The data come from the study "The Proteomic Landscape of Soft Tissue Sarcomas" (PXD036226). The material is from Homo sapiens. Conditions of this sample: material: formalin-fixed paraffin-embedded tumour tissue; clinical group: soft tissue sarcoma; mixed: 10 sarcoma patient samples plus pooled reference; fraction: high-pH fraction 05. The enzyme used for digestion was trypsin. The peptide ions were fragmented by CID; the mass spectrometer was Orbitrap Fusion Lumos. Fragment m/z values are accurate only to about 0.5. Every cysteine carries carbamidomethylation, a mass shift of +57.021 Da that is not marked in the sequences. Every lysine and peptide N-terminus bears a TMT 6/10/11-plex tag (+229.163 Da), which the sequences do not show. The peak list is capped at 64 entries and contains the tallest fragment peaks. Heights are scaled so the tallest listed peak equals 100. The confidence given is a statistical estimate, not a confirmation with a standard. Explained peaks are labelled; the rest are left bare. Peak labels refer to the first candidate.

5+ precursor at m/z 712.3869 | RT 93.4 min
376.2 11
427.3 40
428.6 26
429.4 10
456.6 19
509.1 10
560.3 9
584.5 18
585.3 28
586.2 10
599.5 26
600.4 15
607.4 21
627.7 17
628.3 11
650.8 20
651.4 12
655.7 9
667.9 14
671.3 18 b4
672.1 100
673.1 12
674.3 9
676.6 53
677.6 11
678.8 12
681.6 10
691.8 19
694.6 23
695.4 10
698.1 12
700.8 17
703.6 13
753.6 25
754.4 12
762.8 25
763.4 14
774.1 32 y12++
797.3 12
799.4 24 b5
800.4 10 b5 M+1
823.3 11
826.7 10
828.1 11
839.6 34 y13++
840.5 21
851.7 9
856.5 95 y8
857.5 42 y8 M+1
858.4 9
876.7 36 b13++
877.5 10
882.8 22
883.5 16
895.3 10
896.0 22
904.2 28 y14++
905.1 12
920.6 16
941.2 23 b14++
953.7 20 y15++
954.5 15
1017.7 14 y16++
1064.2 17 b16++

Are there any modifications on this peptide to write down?
No, nothing to report.

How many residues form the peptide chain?
27 amino acid residues.

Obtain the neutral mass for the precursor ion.
Mass (neutral) 3556.898 Da, computed as (m/z − 1.00728) × 5.

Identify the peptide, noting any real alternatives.
ELQAQLQEQQVQVEMDMSKPDLTAALR (confidence 0.99)

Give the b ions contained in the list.
b4, b5, b13, b14 and b16.

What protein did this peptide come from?
Desmin (DES, P17661), residues 249 to 275.

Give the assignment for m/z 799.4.
The signal at m/z 799.4 is annotated b5: the first 5 residues (ELQAQ), charge 1+.